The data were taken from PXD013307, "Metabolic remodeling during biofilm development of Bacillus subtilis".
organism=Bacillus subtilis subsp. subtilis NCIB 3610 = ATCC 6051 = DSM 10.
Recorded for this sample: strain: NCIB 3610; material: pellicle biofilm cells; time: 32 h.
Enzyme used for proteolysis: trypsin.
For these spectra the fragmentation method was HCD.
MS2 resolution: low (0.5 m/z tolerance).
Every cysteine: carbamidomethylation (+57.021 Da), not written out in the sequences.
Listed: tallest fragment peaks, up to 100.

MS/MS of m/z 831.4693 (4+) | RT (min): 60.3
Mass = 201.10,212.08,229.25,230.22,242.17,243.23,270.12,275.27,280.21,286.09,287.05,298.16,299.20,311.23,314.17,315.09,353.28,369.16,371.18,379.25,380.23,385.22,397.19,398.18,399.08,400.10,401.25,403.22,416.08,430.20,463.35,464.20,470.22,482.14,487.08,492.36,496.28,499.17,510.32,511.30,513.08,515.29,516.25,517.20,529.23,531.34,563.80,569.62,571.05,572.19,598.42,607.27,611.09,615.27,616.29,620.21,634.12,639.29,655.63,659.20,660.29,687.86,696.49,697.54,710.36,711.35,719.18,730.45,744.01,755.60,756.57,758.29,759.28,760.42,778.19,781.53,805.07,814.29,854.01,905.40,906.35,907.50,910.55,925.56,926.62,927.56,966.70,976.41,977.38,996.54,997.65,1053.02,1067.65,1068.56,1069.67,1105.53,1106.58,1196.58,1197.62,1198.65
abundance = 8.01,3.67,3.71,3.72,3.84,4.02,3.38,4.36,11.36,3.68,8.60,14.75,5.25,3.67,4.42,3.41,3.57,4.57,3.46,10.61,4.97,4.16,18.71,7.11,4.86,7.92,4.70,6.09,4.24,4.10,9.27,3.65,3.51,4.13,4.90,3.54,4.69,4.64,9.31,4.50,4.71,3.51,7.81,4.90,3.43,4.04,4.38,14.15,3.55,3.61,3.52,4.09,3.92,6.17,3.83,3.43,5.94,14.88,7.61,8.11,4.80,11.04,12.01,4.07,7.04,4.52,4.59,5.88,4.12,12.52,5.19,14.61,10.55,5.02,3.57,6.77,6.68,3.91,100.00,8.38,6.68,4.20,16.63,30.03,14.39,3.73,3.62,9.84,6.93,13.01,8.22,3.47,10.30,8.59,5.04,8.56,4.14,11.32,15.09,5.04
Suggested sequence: KIGMTQVFAENGDLIPVTVIEAAPNVVLQKK - 99%
Modified residues: none; Precursor error: +3.3 ppm; Intensity explained: 46%; Backbone bonds with an ion: 17 of 30; Species: Bacillus subtilis; Residues the ladder does not order: K1-I2, G3-M4, T5-Q6, N11-L14, P16-V17, T18-I20, P24-V26, Q29-K31
Fragment assignments:
854.01 → y16²⁺
925.56 → y8
910.55 → y17²⁺
758.29 → b7
926.62 → y8 13C
569.62 → y16³⁺
996.54 → y9
755.60 → y14²⁺
696.49 → b13²⁺ or y6-H2O
1196.58 → y11
1067.65 → y10
976.41 → b9
463.35 → y8²⁺
1068.56 → y10 13C
1105.53 → b10
905.40 → b8
997.65 → y9 13C
659.20 → b6
516.25 → y4
977.38 → b9 13C
615.27 → y5
403.22 → y3
385.22 → y3-H2O
1106.58 → b10 13C
430.20 → b4
242.17 → b2